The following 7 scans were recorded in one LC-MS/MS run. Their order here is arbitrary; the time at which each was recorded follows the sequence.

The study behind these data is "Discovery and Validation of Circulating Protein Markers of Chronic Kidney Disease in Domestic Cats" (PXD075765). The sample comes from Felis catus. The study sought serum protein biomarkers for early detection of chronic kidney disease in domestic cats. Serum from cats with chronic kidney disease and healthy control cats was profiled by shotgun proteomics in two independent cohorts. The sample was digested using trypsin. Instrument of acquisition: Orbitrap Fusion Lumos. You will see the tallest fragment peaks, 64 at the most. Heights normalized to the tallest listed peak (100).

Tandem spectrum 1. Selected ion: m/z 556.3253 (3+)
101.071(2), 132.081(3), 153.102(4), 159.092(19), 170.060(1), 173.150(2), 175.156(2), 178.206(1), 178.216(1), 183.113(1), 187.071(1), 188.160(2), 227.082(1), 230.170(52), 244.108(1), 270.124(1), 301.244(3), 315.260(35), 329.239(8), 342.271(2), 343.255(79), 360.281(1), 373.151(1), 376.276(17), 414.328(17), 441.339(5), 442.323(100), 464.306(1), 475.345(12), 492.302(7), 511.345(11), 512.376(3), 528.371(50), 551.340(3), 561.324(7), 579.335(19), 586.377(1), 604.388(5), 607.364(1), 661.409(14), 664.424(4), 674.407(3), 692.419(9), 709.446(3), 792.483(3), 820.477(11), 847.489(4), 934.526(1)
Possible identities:
#1 [+229.1629]-VYSLQWGEVK[+229.1629] | firm
Fragment assignments:
101.071(2) imm Q, 132.081(3) ?, 153.102(4) ?, 159.092(19) imm W, 170.060(1) ?, 173.150(2) ?, 175.156(2) ?, 178.206(1) ?, 178.216(1) ?, 183.113(1) ?, 187.071(1) ?, 188.160(2) ?, 227.082(1) ?, 230.170(52) whole tag, 244.108(1) ?, 270.124(1) ?, 301.244(3) a1, 315.260(35) ?, 329.239(8) b1, 342.271(2) ?, 343.255(79) ?, 360.281(1) ?, 373.151(1) WGE internal, 376.276(17) y1, 414.328(17) ?, 441.339(5) ?, 442.323(100) ?, 464.306(1) a2, 475.345(12) y2, 492.302(7) b2, 511.345(11) ?, 512.376(3) ?, 528.371(50) ?, 551.340(3) a3, 561.324(7) b3-18, 579.335(19) b3, 586.377(1) y3-18, 604.388(5) y3, 607.364(1) ?, 661.409(14) y4, 664.424(4) a4, 674.407(3) b4-18, 692.419(9) b4, 709.446(3) ?, 792.483(3) a5, 820.477(11) b5, 847.489(4) y5, 934.526(1) ?
tR = 108.5 min

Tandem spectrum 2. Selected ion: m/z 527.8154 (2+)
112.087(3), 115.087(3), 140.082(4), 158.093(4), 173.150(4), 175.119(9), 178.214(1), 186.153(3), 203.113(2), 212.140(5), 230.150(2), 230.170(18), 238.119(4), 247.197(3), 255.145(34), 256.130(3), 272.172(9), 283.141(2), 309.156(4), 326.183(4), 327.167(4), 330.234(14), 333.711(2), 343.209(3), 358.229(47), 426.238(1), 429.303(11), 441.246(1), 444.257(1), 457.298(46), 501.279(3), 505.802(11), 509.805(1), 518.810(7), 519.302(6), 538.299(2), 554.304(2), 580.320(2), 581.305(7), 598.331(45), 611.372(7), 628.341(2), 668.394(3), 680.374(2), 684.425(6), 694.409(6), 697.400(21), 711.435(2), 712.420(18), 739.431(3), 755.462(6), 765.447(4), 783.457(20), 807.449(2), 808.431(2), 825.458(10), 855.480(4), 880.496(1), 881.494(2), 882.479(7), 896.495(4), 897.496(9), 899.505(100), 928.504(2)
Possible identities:
#1 [+229.1629]-QVPGTAPR | firm
Fragment assignments:
112.087(3) imm R-17, 115.087(3) ?, 140.082(4) ?, 158.093(4) y1-17, 173.150(4) ?, 175.119(9) y1, 178.214(1) ?, 186.153(3) ?, 203.113(2) ?, 212.140(5) ?, 230.150(2) ?, 230.170(18) whole tag, 238.119(4) PGT-18 internal, 247.197(3) ?, 255.145(34) y2-17, 256.130(3) PGT internal, 272.172(9) y2, 283.141(2) ?, 309.156(4) ?, 326.183(4) y3-17, 327.167(4) PGTA internal, 330.234(14) a1, 333.711(2) ?, 343.209(3) y3, 358.229(47) b1, 426.238(1) ?, 429.303(11) a2, 441.246(1) ?, 444.257(1) y4, 457.298(46) b2, 501.279(3) y5, 505.802(11) ?, 509.805(1) ?, 518.810(7) precursor-18^2, 519.302(6) precursor-17^2, 538.299(2) ?, 554.304(2) ?, 580.320(2) y6-18, 581.305(7) y6-17, 598.331(45) y6, 611.372(7) b4, 628.341(2) ?, 668.394(3) ?, 680.374(2) y7-17, 684.425(6) a5, 694.409(6) b5-18, 697.400(21) y7, 711.435(2) ?, 712.420(18) b5, 739.431(3) ?, 755.462(6) a6, 765.447(4) b6-18, 783.457(20) b6, 807.449(2) ?, 808.431(2) ?, 825.458(10) ?, 855.480(4) ?, 880.496(1) ?, 881.494(2) ?, 882.479(7) ?, 896.495(4) ?, 897.496(9) ?, 899.505(100) ?, 928.504(2) ?
tR = 14.1 min

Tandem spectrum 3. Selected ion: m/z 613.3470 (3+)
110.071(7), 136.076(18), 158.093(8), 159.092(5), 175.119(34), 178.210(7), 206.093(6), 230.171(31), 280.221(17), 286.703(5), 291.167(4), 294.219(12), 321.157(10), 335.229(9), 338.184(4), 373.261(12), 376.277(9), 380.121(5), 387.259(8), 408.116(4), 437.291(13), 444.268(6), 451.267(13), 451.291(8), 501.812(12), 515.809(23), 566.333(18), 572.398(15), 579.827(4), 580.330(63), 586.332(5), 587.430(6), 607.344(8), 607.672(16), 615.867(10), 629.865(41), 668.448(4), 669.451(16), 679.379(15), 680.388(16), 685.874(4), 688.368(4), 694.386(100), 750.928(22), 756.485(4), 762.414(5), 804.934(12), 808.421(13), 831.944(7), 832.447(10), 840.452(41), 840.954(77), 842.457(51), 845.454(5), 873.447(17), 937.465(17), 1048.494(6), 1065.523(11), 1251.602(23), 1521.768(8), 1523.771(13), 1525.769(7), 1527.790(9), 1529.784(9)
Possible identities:
#1 [+229.1629]-K[+229.1629]WQEEVELYR | firm
Fragment assignments:
110.071(7) ?, 136.076(18) imm Y, 158.093(8) y1-17, 159.092(5) imm W, 175.119(34) y1, 178.210(7) ?, 206.093(6) ?, 230.171(31) whole tag, 280.221(17) ?, 286.703(5) ?, 291.167(4) ?, 294.219(12) b1^2, 321.157(10) y2-17, 335.229(9) ?, 338.184(4) y2, 373.261(12) ?, 376.277(9) ?, 380.121(5) ?, 387.259(8) b2^2, 408.116(4) ?, 437.291(13) ?, 444.268(6) ?, 451.267(13) y3, 451.291(8) b3^2, 501.812(12) ?, 515.809(23) b4^2, 566.333(18) ?, 572.398(15) ?, 579.827(4) ?, 580.330(63) b5^2, 586.332(5) ?, 587.430(6) b1, 607.344(8) precursor-18^3, 607.672(16) precursor-17^3, 615.867(10) ?, 629.865(41) b6^2, 668.448(4) ?, 669.451(16) ?, 679.379(15) y5, 680.388(16) ?, 685.874(4) b7-17^2, 688.368(4) ?, 694.386(100) b7^2, 750.928(22) b8^2, 756.485(4) b2-17, 762.414(5) ?, 804.934(12) ?, 808.421(13) y6, 831.944(7) ?, 832.447(10) ?, 840.452(41) ?, 840.954(77) ?, 842.457(51) ?, 845.454(5) ?, 873.447(17) ?, 937.465(17) y7, 1048.494(6) y8-17, 1065.523(11) y8, 1251.602(23) y9, 1521.768(8) ?, 1523.771(13) ?, 1525.769(7) ?, 1527.790(9) ?, 1529.784(9) ?
Apparently also in the isolation window: [+229.1629]-QLGC[+57.0215]GQPLSPPVK[+229.1629]/3 at m/z 613.69, with y1 376.28, y3 572.40, y4 669.45, b4 688.37, b6 873.45
tR = 77.0 min

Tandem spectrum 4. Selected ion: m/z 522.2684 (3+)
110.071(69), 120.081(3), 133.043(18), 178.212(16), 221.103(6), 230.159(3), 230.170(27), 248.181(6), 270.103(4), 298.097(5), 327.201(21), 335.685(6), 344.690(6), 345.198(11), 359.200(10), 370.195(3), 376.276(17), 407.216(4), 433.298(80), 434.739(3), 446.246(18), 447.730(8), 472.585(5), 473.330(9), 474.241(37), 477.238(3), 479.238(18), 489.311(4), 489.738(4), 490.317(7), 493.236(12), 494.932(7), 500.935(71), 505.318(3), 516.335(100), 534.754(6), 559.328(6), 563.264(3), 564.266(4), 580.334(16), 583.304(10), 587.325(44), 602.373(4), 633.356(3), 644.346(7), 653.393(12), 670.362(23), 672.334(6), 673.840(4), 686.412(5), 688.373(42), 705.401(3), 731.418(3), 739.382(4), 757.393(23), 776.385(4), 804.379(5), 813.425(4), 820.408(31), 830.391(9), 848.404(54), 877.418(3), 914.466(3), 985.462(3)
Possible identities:
#1 [+229.1629]-DEITC[+57.0215]HM[+15.9949]GK[+229.1629] | firm
Fragment assignments:
110.071(69) imm H, 120.081(3) ?, 133.043(18) imm C(cam), 178.212(16) ?, 221.103(6) ?, 230.159(3) ?, 230.170(27) whole tag, 248.181(6) ?, 270.103(4) C[+57.0215]H-28 internal, 298.097(5) C[+57.0215]H internal, 327.201(21) y4-64^2, 335.685(6) ?, 344.690(6) ?, 345.198(11) b1, 359.200(10) y4^2, 370.195(3) ?, 376.276(17) y1, 407.216(4) ?, 433.298(80) y2, 434.739(3) ?, 446.246(18) a2, 447.730(8) ?, 472.585(5) ?, 473.330(9) ?, 474.241(37) b2, 477.238(3) ?, 479.238(18) ?, 489.311(4) ?, 489.738(4) y6^2, 490.317(7) ?, 493.236(12) b6^2, 494.932(7) ?, 500.935(71) precursor-64^3, 505.318(3) ?, 516.335(100) y3-64, 534.754(6) ?, 559.328(6) a3, 563.264(3) ?, 564.266(4) ?, 580.334(16) y3, 583.304(10) ?, 587.325(44) b3, 602.373(4) ?, 633.356(3) ?, 644.346(7) ?, 653.393(12) y4-64, 670.362(23) b4-18, 672.334(6) ?, 673.840(4) ?, 686.412(5) ?, 688.373(42) b4, 705.401(3) ?, 731.418(3) ?, 739.382(4) ?, 757.393(23) ?, 776.385(4) ?, 804.379(5) ?, 813.425(4) y5-64, 820.408(31) a5, 830.391(9) b5-18, 848.404(54) b5, 877.418(3) y5, 914.466(3) ?, 985.462(3) b6
tR = 15.1 min

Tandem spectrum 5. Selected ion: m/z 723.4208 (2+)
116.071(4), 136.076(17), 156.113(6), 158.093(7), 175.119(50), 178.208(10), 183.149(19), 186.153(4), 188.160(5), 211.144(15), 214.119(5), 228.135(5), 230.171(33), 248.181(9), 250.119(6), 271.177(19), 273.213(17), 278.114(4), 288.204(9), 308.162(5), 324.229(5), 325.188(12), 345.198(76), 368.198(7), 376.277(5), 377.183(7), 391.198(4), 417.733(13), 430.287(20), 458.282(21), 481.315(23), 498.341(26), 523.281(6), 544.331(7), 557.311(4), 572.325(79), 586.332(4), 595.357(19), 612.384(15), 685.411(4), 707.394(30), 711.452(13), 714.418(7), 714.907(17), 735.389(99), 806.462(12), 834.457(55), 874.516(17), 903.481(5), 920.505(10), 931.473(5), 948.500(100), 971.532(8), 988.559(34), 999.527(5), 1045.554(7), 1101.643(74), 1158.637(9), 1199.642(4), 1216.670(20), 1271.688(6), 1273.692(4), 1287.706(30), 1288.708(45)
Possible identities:
#1 [+229.1629]-DINYVNPIIR | firm
Fragment assignments:
116.071(4) ?, 136.076(17) imm Y, 156.113(6) ?, 158.093(7) y1-17, 175.119(50) y1, 178.208(10) ?, 183.149(19) PI-28 internal, 186.153(4) ?, 188.160(5) ?, 211.144(15) PI internal, 214.119(5) VN internal, 228.135(5) IN internal, 230.171(33) whole tag, 248.181(9) ?, 250.119(6) NY-28 internal, 271.177(19) y2-17, 273.213(17) ?, 278.114(4) NY internal, 288.204(9) y2, 308.162(5) ?, 324.229(5) PII internal, 325.188(12) NPI internal, 345.198(76) b1, 368.198(7) ?, 376.277(5) ?, 377.183(7) NYV internal, 391.198(4) INY internal, 417.733(13) ?, 430.287(20) a2, 458.282(21) b2, 481.315(23) y4-17, 498.341(26) y4, 523.281(6) ?, 544.331(7) a3, 557.311(4) ?, 572.325(79) b3, 586.332(4) ?, 595.357(19) y5-17, 612.384(15) y5, 685.411(4) ?, 707.394(30) a4, 711.452(13) y6, 714.418(7) precursor-18^2, 714.907(17) precursor-17^2, 735.389(99) b4, 806.462(12) a5, 834.457(55) b5, 874.516(17) y7, 903.481(5) ?, 920.505(10) a6, 931.473(5) b6-17, 948.500(100) b6, 971.532(8) y8-17, 988.559(34) y8, 999.527(5) ?, 1045.554(7) b7, 1101.643(74) y9, 1158.637(9) b8, 1199.642(4) ?, 1216.670(20) ?, 1271.688(6) ?, 1273.692(4) ?, 1287.706(30) ?, 1288.708(45) ?
tR = 95.0 min

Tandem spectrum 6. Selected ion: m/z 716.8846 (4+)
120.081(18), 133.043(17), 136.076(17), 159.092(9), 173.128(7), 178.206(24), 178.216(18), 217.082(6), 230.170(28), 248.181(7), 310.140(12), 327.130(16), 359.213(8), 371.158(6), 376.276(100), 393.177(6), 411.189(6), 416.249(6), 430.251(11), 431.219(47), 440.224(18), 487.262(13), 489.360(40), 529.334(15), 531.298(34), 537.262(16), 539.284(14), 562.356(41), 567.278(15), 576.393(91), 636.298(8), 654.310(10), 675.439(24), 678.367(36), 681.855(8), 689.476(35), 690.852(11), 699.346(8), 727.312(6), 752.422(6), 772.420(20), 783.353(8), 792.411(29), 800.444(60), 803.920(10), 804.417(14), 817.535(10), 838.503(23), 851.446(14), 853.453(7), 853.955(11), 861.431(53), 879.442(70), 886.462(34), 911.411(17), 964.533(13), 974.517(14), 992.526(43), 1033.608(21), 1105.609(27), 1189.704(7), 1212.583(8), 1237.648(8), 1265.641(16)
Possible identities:
#1 [+229.1629]-EATFNSLLC[+57.0215]PPDTGVSEQLSLK[+229.1629] | firm
Fragment assignments:
120.081(18) imm F, 133.043(17) imm C(cam), 136.076(17) ?, 159.092(9) ?, 173.128(7) ?, 178.206(24) ?, 178.216(18) ?, 217.082(6) DT internal, 230.170(28) whole tag, 248.181(7) ?, 310.140(12) PPD internal, 327.130(16) ?, 359.213(8) b1, 371.158(6) PDTG internal, 376.276(100) y1, 393.177(6) ?, 411.189(6) PPDT internal, 416.249(6) ?, 430.251(11) b2, 431.219(47) ?, 440.224(18) ?, 487.262(13) ?, 489.360(40) y2, 529.334(15) ?, 531.298(34) b3, 537.262(16) ?, 539.284(14) ?, 562.356(41) ?, 567.278(15) PPDTGV internal, 576.393(91) y3, 636.298(8) ?, 654.310(10) ?, 675.439(24) ?, 678.367(36) b4, 681.855(8) ?, 689.476(35) y4, 690.852(11) ?, 699.346(8) ?, 727.312(6) ?, 752.422(6) ?, 772.420(20) ?, 783.353(8) ?, 792.411(29) b5, 800.444(60) y13^2, 803.920(10) ?, 804.417(14) ?, 817.535(10) y5, 838.503(23) ?, 851.446(14) a6, 853.453(7) ?, 853.955(11) ?, 861.431(53) b6-18, 879.442(70) b6, 886.462(34) ?, 911.411(17) ?, 964.533(13) a7, 974.517(14) b7-18, 992.526(43) b7, 1033.608(21) y7, 1105.609(27) b8, 1189.704(7) y9, 1212.583(8) ?, 1237.648(8) a9, 1265.641(16) b9
tR = 139.2 min

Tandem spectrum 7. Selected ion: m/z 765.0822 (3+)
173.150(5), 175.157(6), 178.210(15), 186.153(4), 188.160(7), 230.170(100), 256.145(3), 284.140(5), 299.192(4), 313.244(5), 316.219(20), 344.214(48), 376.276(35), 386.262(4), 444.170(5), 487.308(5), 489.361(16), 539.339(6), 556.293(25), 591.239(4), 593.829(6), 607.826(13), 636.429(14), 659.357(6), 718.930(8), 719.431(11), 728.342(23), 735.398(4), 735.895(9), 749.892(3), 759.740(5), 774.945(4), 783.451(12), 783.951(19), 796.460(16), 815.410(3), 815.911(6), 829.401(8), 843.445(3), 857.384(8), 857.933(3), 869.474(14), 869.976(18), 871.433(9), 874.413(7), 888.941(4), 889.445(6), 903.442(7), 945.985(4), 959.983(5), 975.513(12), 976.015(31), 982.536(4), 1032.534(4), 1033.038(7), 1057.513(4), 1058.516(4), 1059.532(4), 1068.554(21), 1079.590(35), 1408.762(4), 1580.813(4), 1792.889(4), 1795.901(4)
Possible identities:
#1 [+229.1629]-NPDGDEK[+229.1629]PWC[+57.0215]FIK[+229.1629] | firm
Fragment assignments:
173.150(5) ?, 175.157(6) ?, 178.210(15) ?, 186.153(4) ?, 188.160(7) ?, 230.170(100) whole tag, 256.145(3) PW-28 internal, 284.140(5) PW internal, 299.192(4) ?, 313.244(5) ?, 316.219(20) a1, 344.214(48) b1, 376.276(35) y1, 386.262(4) ?, 444.170(5) PWC[+57.0215] internal, 487.308(5) EK[+229.1629] internal, 489.361(16) y2, 539.339(6) ?, 556.293(25) b3, 591.239(4) PWC[+57.0215]F internal, 593.829(6) ?, 607.826(13) b7^2, 636.429(14) y3, 659.357(6) GDEK[+229.1629] internal, 718.930(8) y7^2, 719.431(11) y7^2+i, 728.342(23) b5, 735.398(4) ?, 735.895(9) ?, 749.892(3) ?, 759.740(5) ?, 774.945(4) y8-17^2, 783.451(12) y8^2, 783.951(19) y8^2+i, 796.460(16) y4, 815.410(3) ?, 815.911(6) ?, 829.401(8) b10^2, 843.445(3) ?, 857.384(8) b6, 857.933(3) ?, 869.474(14) y10^2, 869.976(18) y10^2+i, 871.433(9) PDGDEK[+229.1629] internal, 874.413(7) ?, 888.941(4) ?, 889.445(6) ?, 903.442(7) ?, 945.985(4) ?, 959.983(5) ?, 975.513(12) y12^2, 976.015(31) ?, 982.536(4) y5, 1032.534(4) ?, 1033.038(7) ?, 1057.513(4) ?, 1058.516(4) ?, 1059.532(4) ?, 1068.554(21) ?, 1079.590(35) y6, 1408.762(4) ?, 1580.813(4) ?, 1792.889(4) ?, 1795.901(4) ?
tR = 104.4 min